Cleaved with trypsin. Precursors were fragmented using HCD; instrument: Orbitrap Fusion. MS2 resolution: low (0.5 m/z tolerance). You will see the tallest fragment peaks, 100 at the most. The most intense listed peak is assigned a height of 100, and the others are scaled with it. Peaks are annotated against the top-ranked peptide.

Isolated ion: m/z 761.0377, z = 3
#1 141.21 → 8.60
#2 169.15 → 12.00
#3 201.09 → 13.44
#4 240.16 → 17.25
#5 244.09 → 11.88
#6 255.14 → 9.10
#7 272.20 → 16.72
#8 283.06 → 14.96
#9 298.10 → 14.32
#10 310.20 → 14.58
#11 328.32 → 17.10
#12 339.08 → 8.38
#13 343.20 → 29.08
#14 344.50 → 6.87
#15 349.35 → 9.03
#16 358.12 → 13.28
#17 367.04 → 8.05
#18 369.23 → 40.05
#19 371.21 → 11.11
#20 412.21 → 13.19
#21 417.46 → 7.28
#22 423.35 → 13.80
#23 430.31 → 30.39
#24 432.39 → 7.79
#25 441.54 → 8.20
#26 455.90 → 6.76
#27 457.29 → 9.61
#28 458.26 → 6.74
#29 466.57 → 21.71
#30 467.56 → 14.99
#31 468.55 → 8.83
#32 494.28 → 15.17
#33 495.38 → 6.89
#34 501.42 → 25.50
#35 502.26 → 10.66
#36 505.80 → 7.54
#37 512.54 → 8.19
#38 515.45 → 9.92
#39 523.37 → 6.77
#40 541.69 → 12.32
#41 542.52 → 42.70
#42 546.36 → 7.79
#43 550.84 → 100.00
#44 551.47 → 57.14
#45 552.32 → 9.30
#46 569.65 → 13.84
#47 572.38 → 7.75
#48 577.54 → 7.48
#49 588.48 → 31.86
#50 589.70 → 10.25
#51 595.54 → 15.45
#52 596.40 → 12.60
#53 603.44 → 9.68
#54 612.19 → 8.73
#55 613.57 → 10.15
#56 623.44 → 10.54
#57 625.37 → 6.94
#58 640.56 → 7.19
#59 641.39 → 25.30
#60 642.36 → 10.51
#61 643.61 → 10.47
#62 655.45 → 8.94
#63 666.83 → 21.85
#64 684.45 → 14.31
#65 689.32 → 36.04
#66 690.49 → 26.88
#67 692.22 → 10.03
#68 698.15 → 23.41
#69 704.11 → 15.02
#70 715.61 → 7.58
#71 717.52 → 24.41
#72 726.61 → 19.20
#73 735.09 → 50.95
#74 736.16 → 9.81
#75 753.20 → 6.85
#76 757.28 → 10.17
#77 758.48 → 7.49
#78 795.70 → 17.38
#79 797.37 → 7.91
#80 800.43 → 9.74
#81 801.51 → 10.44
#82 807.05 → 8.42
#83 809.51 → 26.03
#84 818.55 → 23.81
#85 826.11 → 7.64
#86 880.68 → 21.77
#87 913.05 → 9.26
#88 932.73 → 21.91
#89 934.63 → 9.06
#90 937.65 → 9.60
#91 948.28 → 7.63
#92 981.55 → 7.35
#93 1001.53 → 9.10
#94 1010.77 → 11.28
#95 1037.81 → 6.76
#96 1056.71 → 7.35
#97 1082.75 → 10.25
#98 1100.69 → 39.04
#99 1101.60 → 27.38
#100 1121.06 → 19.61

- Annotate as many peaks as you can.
  y_2 (272.20) | y_4 (430.31) | y_5 (501.42) | y_6 (588.48) | y_7 (689.32) | y_8 (818.55) | y_11 (1100.69) | y_11 2+ (550.84) | y_15 2+ (735.09) | b_7 (684.45) | b_9 2+ (455.90) | b_10 (981.55) | y_8-NH3 (801.51) | y_17-H2O 2+ (826.11) | y_5 isotope (502.26) | y_11 isotope (1101.60)

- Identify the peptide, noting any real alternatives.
  #1 TAPETIAEPAAEPANETSASAPR, 98%

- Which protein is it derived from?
  Transcriptional regulator, MucR family (Mchl_5240, B7KVR7), residues 142 to 164.

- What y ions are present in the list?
  y2, y4, y5, y6, y7, y8, y11 and y15.